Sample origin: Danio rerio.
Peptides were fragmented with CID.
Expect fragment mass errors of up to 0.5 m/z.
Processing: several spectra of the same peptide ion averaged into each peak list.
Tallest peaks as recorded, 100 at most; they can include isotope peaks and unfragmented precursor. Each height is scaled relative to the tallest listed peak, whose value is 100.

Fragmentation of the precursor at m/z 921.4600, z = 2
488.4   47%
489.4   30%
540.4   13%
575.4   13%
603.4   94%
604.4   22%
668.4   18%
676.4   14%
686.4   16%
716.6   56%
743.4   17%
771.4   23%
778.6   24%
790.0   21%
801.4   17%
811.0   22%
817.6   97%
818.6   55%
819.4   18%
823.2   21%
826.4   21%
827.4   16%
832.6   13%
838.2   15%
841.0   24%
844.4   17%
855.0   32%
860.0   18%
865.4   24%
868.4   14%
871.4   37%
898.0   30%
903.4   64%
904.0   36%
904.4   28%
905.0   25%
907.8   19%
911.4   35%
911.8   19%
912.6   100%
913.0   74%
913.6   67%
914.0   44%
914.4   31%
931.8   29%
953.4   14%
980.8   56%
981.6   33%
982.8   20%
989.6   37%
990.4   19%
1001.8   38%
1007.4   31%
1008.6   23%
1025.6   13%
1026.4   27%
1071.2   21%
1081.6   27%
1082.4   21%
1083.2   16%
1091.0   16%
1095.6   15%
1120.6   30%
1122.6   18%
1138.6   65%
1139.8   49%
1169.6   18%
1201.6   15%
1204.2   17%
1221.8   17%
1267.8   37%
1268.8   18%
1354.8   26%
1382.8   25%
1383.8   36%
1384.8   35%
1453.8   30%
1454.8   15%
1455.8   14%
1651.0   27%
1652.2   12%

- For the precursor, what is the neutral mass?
  First m/z − 1.00728, then × 2: 1840.905 Da.

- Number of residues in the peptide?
  Number of residues: 17.

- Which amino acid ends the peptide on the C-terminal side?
  Arginine [R].

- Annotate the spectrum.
  488.4 y4+
603.4 y5+
716.6 y6+
817.6 y7+
980.8 y8+
1081.6 y9+
1138.6 y10+
1267.8 y11+
1382.8 y12+
1453.8 y13+
871.4 y16++
575.4 b6+
1025.6 b10+
1354.8 b13+
686.4 b7-H2O+
743.4 b8-H2O+
844.4 b9-H2O+
1221.8 b12-H2O+
676.4 a7+
912.6 precursor-H2O++
604.4 y5+ 13C
818.6 y7+ 13C
1082.4 y9+ 13C
1268.8 y11+ 13C
1454.8 y13+ 13C

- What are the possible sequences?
  TSSIADEGTYTLDSIIR (confidence 99%)

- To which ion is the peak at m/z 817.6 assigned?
  mz=817.6; ion=y7+; description=the last 7 residues (TLDSIIR), charge 1+

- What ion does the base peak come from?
  The peak at m/z 912.6 belongs to precursor-H2O++, i.e. the whole peptide after loss of water.